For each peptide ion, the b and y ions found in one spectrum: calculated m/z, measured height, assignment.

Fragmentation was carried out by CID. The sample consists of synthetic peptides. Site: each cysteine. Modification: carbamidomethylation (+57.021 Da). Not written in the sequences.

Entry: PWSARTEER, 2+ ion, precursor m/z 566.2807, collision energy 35
175.119 14 y1
284.139 9 b2
304.162 75 y2
371.171 2 b3
381.199 2 y6++
414.704 2 b7++
424.715 4 y7++
433.204 2 y3
479.225 3 b8++
517.754 6 y8++
534.252 15 y4
598.310 4 b5
699.357 4 b6
761.390 1 y6
828.400 100 b7
848.422 3 y7
957.442 32 b8

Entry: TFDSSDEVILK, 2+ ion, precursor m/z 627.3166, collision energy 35
249.123 23 b2
260.197 8 y2
364.150 15 b3
373.281 9 y3
451.182 4 b4
472.349 5 y4
503.259 3 y9++
538.214 3 b5
576.793 5 y10++
601.392 5 y5
653.241 3 b6
716.419 9 y6
782.284 2 b7
803.451 13 y7
881.352 4 b8
890.483 23 y8
994.436 8 b9
1005.510 100 y9
1107.520 5 b10

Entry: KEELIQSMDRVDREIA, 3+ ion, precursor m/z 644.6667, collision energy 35
371.211 1 b6++
429.743 8 y7++
488.283 7 y4
552.777 1 y9++
596.293 6 y10++
603.310 1 y5
613.356 2 b5
615.811 7 b10++
660.322 8 y11++
716.864 19 y12++
722.859 4 b12++
773.406 20 y13++
837.928 59 y14++
858.479 5 y7
902.449 100 y15++
1074.514 1 b9

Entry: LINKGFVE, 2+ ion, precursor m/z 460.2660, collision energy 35
148.060 14 y1
227.175 24 b2
247.129 8 y2
341.218 2 b3
386.739 5 b7++
394.197 2 y3
403.724 2 y7++
451.219 12 y4
469.313 1 b4
579.314 3 y5
673.403 11 b6
693.357 100 y6
772.472 40 b7
806.441 4 y7

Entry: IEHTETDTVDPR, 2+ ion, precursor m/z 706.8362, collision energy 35
272.172 66 y2
380.193 3 b3
387.199 2 y3
481.241 3 b4
585.773 9 y10++
587.315 7 y5
610.283 5 b5
619.780 1 b11++
650.294 3 y11++
803.389 4 y7
826.358 6 b7
927.405 1 b8
932.432 4 y8
1026.474 6 b9
1033.480 6 y9
1141.501 100 b10
1170.539 1 y10

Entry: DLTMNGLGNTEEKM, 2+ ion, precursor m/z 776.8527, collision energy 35
229.118 3 b2
278.153 16 y2
330.166 17 b3
407.196 18 y3
461.206 4 b4
489.732 2 y9++
536.238 17 y4
546.753 3 y10++
575.249 12 b5
612.273 13 y11++
632.271 7 b6
637.286 31 y5
662.797 96 y12++
702.327 34 b13++
719.339 16 y13++
745.355 54 b7
751.329 22 y6
802.376 4 b8
808.351 100 y7
916.419 11 b9
921.435 17 y8
978.456 53 y9
1017.467 16 b10
1092.499 56 y10
1146.510 15 b11
1223.539 21 y11
1275.552 35 b12
1324.587 11 y12
1403.647 3 b13